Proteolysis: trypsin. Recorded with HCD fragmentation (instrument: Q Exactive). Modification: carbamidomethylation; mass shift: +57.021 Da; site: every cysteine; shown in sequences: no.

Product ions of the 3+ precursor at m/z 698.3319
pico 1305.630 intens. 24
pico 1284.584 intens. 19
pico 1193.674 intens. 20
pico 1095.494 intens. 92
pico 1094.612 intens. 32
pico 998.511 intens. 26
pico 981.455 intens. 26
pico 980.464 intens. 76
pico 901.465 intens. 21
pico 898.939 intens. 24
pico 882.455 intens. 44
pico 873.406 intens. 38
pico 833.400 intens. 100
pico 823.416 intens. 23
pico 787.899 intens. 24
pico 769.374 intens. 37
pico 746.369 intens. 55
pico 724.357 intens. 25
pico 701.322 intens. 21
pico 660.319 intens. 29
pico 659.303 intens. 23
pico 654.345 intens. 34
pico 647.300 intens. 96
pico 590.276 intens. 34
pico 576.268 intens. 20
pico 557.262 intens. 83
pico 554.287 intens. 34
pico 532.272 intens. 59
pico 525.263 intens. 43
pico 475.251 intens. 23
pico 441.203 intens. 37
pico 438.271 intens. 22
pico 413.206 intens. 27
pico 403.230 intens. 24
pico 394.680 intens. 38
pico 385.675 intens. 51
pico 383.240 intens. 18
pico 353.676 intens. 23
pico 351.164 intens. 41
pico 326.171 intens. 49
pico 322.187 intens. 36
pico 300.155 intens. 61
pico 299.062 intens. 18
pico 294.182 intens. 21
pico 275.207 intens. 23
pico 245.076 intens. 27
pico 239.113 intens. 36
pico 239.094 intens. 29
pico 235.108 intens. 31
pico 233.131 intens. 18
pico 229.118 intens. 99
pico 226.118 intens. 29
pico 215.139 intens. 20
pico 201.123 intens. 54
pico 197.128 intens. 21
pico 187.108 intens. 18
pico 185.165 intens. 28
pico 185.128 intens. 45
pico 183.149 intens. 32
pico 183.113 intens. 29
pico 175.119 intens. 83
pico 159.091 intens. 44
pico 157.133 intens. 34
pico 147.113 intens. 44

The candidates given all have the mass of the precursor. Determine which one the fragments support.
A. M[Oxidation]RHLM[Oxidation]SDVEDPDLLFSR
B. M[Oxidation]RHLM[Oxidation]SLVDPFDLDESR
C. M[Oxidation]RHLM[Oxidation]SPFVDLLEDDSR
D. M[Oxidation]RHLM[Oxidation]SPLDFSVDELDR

D (M[Oxidation]RHLM[Oxidation]SPLDFSVDELDR). The b and y ions that match come to 7 for A, 7 for B, 7 for C and 15 for D.

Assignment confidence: confident
Fragment assignments: y1 (175.119) | internal SV (187.108) | internal LD-CO (201.123) | internal LD (229.118) | internal FS (235.108) | internal DE (245.076) | internal PLD (326.171) | b5²⁺ (351.164) | b6-H2O²⁺ (385.675) | b6²⁺ (394.680) | y3 (403.230) | a3 (413.206) | b3 (441.203) | y4 (532.272) | b4 (554.287) | b9²⁺ (557.262) | y5 (647.300) | b5 (701.322) | b6-CH4SO (724.357) | y6 (746.369) | y7 (833.400) | y8 (980.464) | y9 (1095.494) | y11 (1305.630)